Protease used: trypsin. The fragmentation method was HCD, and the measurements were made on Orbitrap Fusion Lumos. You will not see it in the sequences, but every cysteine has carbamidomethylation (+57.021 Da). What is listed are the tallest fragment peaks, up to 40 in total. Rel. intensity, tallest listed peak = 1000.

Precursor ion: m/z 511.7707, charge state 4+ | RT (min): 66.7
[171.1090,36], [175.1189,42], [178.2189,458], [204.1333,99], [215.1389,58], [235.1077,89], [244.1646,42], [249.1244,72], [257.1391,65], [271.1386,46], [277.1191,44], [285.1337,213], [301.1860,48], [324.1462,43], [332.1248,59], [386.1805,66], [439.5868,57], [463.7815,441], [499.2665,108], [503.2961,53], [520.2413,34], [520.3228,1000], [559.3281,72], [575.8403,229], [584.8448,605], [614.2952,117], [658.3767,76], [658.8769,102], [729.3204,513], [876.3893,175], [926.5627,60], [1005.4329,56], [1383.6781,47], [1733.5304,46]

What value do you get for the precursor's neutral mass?
2043.054 Da, i.e. (m/z − 1.00728) × 4.

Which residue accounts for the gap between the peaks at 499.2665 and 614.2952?
For a gap of 115.0287, the match is aspartate (D), with residue mass 115.0269.

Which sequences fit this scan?
HFTIDDFEIGRPLGK[GG]GK
Estimated probability: 98%

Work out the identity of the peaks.
204.1333: y2, 215.1389: internal TI, 249.1244: internal FT, 257.1391: a2, 277.1191: internal FE, 285.1337: b2, 386.1805: b3, 463.7815: y8^2, 499.2665: b4, 503.2961: y4, 520.3228: y9^2, 575.8403: y10-18^2, 584.8448: y10^2, 614.2952: b5, 658.3767: y11^2, 658.8769: y11^2 M+1, 729.3204: b6, 876.3893: b7, 926.5627: y8, 1005.4329: b8

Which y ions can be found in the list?
y2, y4, y8, y9, y10 and y11.

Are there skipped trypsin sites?
No, none.